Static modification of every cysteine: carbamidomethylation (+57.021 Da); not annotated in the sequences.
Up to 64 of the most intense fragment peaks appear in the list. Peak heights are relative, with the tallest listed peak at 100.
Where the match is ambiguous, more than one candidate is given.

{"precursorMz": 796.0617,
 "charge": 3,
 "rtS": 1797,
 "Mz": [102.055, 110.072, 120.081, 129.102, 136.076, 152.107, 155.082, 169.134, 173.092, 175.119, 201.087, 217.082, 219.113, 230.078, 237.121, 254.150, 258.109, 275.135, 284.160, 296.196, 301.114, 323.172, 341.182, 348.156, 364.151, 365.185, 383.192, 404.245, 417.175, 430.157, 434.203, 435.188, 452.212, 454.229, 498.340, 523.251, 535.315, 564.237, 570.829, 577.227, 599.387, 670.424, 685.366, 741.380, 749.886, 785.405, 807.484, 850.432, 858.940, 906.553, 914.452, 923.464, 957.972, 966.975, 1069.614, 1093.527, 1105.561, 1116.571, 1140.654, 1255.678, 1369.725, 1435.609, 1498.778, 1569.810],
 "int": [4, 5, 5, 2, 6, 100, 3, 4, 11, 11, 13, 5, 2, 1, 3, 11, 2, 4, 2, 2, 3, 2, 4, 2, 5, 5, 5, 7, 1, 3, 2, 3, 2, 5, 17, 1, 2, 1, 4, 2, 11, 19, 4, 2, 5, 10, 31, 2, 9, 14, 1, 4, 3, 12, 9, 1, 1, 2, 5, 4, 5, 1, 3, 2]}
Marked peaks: y1 +R at 175.12, y4 +PLI at 498.34, y5 +T at 599.39, y6 +A at 670.42, y7 +H at 807.48, y7^2 at 404.25, y8 +V at 906.55, y9 +Y at 1069.61, y9^2 at 535.32, y10 +A at 1140.65, y10^2 at 570.83, y11 +D at 1255.68, y12 +N at 1369.73, y12^2 at 685.37, y13 +E at 1498.78, y13^2 at 749.89, y14 +A at 1569.81, y14^2 at 785.41, y15^2 +F at 858.94, y16^2 +E at 923.46, y17^2 +S at 966.98, b2 +AE at 201.09, b3 +G at 258.11, b4 +K[+68.0262] at 454.23, y13-17^2 at 741.38, y15-17^2 at 850.43, y16-18^2 at 914.45, y17-18^2 at 957.97, b5-18 at 523.25, a2 at 173.09, int SE at 217.08, int FA at 219.11, int ND at 230.08, int GK[+68.0262] at 254.15, int K[+68.0262]S at 284.16, int NDA at 301.11, int GK[+68.0262]S-18 at 323.17, int GK[+68.0262]S at 341.18, int EFA at 348.16, int SEF at 364.15, int EGK[+68.0262]-18 at 365.19, int EGK[+68.0262] at 383.19, int AEND at 430.16, int SEFA at 435.19, immonium E at 102.06, immonium H at 110.07, immonium F at 120.08, immonium Y at 136.08
Top candidate: AEGK[+68.0262]SEFAENDAYVHATPLIR
P(correct): 99%
Theoretical neutral mass: 2385.1601 Da; Precursor mass error: +1.3 ppm; Backbone bonds with an ion: 17 of 20; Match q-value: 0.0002; Observed mass: 2385.163 Da

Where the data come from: The sample was sourced from Escherichia coli. Recorded for this sample: material: whole-cell protein; genotype: wild type; extract: crotonyl-lysine peptide enrichment. Proteins were proteolysed with trypsin. Instrument and fragmentation method: Q Exactive, HCD.